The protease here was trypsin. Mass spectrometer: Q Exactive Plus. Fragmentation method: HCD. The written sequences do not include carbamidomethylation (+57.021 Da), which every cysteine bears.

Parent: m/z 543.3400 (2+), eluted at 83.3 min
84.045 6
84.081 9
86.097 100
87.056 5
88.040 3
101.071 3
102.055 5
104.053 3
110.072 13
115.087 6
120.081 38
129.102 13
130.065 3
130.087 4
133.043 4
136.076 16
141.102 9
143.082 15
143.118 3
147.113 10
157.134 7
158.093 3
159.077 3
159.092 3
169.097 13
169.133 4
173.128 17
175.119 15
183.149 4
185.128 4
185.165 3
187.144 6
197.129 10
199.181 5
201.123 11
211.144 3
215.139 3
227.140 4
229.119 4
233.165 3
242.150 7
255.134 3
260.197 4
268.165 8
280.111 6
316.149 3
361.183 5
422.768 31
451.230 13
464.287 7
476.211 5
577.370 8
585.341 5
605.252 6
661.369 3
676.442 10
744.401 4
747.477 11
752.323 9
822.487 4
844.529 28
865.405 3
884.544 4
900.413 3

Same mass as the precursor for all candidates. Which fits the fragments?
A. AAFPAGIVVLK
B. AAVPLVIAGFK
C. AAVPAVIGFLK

The answer is AAVPAVIGFLK, option C.

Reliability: 99%
Peaks accounted for:
86.097 → Imm-L/I
120.081 → Imm-F
422.768 → y8 2+
844.529 → y8
143.082 → b2
129.102 → y1-H2O
169.097 → internal PA
747.477 → y7
197.129 → internal VP
676.442 → y6
147.113 → y1
84.081 → Imm-K-NH3
141.102 → internal PA-CO
268.165 → internal AVP
577.370 → y5
242.150 → b3
464.287 → y4
115.087 → a2
585.341 → internal PAVIGF
169.133 → internal VP-CO
130.087 → y1-NH3
260.197 → y2